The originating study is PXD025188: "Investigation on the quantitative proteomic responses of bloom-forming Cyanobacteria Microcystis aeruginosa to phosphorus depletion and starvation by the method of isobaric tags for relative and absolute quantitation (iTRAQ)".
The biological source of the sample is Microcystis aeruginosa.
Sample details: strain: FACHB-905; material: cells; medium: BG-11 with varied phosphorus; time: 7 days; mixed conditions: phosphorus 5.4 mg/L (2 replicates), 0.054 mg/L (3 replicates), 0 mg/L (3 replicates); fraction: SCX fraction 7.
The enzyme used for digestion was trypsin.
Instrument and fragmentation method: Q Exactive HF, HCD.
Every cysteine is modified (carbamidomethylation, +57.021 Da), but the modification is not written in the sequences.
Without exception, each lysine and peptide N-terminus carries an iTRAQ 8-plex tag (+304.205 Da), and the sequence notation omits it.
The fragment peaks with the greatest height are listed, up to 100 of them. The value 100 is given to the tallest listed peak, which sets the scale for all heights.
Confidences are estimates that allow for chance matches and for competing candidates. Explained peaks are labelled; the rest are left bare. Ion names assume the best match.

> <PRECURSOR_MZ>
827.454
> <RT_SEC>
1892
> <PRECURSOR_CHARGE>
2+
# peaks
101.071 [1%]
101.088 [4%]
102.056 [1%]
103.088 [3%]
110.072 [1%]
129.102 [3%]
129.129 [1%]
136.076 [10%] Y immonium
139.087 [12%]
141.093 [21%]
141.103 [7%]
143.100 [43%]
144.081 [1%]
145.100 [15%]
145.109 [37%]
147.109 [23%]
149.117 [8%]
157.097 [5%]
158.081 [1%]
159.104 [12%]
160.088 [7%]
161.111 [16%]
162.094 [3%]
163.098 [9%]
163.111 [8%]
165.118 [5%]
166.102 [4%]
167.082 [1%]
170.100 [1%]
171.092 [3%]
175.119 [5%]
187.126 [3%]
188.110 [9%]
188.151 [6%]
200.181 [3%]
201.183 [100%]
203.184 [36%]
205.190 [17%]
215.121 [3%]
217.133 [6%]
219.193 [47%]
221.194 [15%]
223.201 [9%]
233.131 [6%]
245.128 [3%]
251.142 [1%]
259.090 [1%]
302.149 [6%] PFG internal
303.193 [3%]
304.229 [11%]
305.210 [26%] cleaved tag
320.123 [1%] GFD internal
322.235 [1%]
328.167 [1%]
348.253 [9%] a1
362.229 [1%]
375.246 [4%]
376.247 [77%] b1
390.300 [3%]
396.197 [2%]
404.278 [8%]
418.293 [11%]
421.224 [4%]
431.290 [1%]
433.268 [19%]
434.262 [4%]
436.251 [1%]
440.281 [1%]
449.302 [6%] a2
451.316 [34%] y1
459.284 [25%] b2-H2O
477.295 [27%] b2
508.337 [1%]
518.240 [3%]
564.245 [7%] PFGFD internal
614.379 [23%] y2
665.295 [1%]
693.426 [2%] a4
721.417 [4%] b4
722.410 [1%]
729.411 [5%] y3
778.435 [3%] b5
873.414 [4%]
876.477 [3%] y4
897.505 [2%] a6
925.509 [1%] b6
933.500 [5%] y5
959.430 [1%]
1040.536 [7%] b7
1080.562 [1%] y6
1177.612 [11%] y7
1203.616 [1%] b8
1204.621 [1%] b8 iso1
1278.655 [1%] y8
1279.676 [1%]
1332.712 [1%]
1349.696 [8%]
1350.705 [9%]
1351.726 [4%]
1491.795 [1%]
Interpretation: ATPFGFDYK
Certainty: 99%
Chemical formula: C65[13C]14H116N16[15N]2O20 | Cleavages seen: 8 of 8 | Protein match: Porin type major outer membrane protein (MAE_06090, B0JPC0) | Species: Microcystis aeruginosa | Measured neutral mass: 1652.893 Da | Termini: one end was not made by the enzyme | Residues the ladder does not order: none